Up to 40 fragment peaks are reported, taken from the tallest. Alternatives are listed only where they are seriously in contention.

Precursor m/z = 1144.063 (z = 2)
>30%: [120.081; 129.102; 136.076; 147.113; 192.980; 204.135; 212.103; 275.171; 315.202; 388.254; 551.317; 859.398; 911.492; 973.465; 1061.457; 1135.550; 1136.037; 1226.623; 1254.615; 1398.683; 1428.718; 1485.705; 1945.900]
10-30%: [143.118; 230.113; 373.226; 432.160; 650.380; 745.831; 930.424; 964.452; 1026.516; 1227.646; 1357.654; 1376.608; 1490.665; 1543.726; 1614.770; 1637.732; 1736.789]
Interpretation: KIMNGEADAMSLDGGFVYIAGK
Certainty: almost certain
Calculated mass: 2286.1024 Da | Explained intensity: 63% | Protein's organism: Homo sapiens | Observed mass: 2286.111 Da | Residues the ladder does not order: K1-M3, N4-E6, S11-L12
Peaks accounted for: 275.171 y3 | 129.102 y1-H2O | 551.317 y5 | 204.135 y2 | 388.254 y4 | 1226.623 y12 | 120.081 immonium F | 911.492 y9 | 147.113 y1 | 136.076 immonium Y | 1135.550 p-NH3++ | 859.398 b8 | 1428.718 y14 | 1061.457 b10 | 1543.726 y15 | 650.380 y6 | 1736.789 b17 | 745.831 b15++ | 1614.770 y16 | 930.424 b9 | 1637.732 b16 | 1376.608 b13 | 1490.665 b15 | 373.226 b3 | 1026.516 y10

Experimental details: The biological source of the sample is Homo sapiens. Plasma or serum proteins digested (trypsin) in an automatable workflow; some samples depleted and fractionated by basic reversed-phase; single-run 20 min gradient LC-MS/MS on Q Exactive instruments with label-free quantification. Sample conditions: material: serum. The fragments were produced by HCD.